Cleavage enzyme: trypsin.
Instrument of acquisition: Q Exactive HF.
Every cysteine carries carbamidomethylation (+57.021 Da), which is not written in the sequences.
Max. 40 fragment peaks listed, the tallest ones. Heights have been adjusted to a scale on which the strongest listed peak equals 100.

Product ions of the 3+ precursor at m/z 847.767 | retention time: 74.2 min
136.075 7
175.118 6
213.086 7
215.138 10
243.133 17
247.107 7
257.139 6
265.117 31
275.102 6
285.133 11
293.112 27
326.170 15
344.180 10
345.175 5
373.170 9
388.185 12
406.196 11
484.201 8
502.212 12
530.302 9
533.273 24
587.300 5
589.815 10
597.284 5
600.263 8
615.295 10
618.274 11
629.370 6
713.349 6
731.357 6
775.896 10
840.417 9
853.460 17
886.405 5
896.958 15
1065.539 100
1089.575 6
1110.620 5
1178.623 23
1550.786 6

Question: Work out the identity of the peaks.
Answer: 175.12 (y1) | 530.30 (y4) | 629.37 (y5) | 853.46 (y7) | 1065.54 (y9) | 533.27 (y9^2) | 1178.62 (y10) | 589.82 (y10^2) | 1550.79 (y14) | 775.90 (y14^2) | 840.42 (y15^2) | 896.96 (y16^2) | 293.11 (b2) | 406.20 (b3) | 257.14 (y4-NH3^2) | 275.10 (b2-H2O) | 388.19 (b3-H2O) | 618.27 (b5-H2O) | 731.36 (b6-H2O) | 265.12 (a2) | 213.09 (int PD) | 215.14 (int TI) | 243.13 (int LE) | 326.17 (int LPD) | 344.18 (int LET) | 373.17 (int GSDI) | 136.08 (imm Y)

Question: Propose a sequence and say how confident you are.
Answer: EYLETILEGSDILPDSHVQNLR
Confidence: very high, 99%

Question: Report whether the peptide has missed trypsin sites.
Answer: Missed cleavages: none.

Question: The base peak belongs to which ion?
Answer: The signal at m/z 1065.539 is annotated y9: the last 9 residues (PDSHVQNLR), charge 1+.

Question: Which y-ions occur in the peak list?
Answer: y1, y4, y5, y7, y9, y10, y14, y15 and y16.

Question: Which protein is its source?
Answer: gamma-glutamylcyclotransferase (LOC116287196, A0A6P8H2P5, Actinia tenebrosa), residues 126 to 147.